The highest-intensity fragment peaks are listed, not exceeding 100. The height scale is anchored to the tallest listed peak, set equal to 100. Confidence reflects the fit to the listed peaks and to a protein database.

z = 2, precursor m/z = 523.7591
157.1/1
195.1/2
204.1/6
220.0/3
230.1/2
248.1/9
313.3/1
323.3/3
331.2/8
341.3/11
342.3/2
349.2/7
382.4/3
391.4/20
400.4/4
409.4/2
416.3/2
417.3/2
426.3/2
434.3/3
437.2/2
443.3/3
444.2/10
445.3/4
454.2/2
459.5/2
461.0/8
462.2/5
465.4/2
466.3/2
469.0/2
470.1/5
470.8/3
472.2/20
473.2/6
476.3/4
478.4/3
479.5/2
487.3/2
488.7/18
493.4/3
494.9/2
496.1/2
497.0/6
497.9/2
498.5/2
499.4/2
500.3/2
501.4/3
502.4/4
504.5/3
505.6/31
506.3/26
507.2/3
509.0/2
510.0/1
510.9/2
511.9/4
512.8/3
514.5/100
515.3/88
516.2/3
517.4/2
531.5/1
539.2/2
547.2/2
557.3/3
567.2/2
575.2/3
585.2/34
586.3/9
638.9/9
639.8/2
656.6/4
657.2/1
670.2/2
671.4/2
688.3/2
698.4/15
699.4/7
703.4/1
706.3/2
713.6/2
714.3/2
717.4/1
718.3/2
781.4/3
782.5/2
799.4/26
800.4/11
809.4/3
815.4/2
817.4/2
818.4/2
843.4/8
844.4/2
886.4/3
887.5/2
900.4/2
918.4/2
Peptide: C(cam)STILMHGK (very strong, 99%)
Modified residues: carbamidomethylation on C1
Formula: C43H75N13O13S2
Theoretical neutral mass: 1045.5049 Da
Precursor mass error: -1.2 ppm
Cleavages seen: 8 of 8
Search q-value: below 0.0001
Explained peaks: 204.1 -> y2, 341.3 -> y3, 472.2 -> y4, 585.2 -> y5, 698.4 -> y6, 799.4 -> y7, 886.4 -> y8, 248.1 -> b2, 349.2 -> b3, 462.2 -> b4, 575.2 -> b5, 843.4 -> b7, 900.4 -> b8, 323.3 -> y3-H2O, 454.2 -> y4-H2O, 781.4 -> y7-H2O, 391.4 -> y7-H2O 2+, 230.1 -> b2-H2O, 331.2 -> b3-H2O, 557.3 -> b5-H2O, 688.3 -> b6-H2O, 220.0 -> a2, 815.4 -> a7, 444.2 -> b4-H2O or y8 2+, 514.5 -> precursor-H2O 2+, 473.2 -> y4 isotope, 586.3 -> y5 isotope, 699.4 -> y6 isotope, 782.5 -> y7-H2O isotope, 800.4 -> y7 isotope, 844.4 -> b7 isotope, 887.5 -> y8 isotope

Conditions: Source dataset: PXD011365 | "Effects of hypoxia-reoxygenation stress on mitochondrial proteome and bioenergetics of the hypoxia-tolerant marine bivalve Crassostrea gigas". The material is from Magallana gigas. Conditions of this sample: material: gill mitochondria; extract: phosphoprotein-enriched mitochondrial proteins. The digesting enzyme was trypsin. The fragment scans are low resolution (about ±0.5 m/z).